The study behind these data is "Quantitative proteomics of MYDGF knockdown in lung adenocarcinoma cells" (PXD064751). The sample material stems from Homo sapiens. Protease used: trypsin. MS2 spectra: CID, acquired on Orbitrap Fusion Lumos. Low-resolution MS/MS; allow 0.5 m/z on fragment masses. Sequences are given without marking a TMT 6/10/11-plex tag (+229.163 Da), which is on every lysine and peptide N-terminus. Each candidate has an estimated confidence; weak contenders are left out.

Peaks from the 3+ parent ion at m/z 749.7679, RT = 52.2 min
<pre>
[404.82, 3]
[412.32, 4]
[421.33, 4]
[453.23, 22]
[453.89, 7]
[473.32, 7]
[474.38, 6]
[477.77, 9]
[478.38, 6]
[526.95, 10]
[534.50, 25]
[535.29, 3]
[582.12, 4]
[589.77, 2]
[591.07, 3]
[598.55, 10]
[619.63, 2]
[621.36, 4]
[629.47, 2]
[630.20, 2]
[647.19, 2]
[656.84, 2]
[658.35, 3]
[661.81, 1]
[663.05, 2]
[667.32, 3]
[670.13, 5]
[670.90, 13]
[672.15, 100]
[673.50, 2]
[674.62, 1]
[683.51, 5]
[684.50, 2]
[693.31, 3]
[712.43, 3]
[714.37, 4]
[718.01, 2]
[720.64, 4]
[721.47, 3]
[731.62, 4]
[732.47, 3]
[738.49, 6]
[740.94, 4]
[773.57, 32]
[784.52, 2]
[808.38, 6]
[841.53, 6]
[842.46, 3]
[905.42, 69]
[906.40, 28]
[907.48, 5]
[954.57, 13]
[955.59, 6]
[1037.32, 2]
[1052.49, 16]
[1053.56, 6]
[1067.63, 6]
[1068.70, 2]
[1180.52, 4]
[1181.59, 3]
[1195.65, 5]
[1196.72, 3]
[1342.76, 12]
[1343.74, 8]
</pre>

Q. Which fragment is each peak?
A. y6+ (808.38) | y6++ (404.82) | y7+ +P (905.42) | y7++ (453.23) | y8+ +F (1052.49) | y8++ (526.95) | y9+ +Q (1180.52) | b4+ (683.51) | b5+ +T (784.52) | b6+ +G (841.53) | b7+ +L (954.57) | b7++ (477.77) | b8+ +L (1067.63) | b8++ (534.50) | b9+ +Q (1195.65) | b9++ (598.55) | b10+ +F (1342.76) | b10++ (672.15) | y5-H2O+ (693.31) | b4+ iso1 (684.50) | b6+ iso1 (842.46) | y7+ iso1 (906.40) | b7+ iso1 (955.59) | y8+ iso1 (1053.56) | b8+ iso1 (1068.70) | y9+ iso1 (1181.59) | b9+ iso1 (1196.72) | b10+ iso1 (1343.74)

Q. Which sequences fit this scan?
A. LNLLTGLLQFPPELM[Oxidation]FR
Confidence in the match: 0.99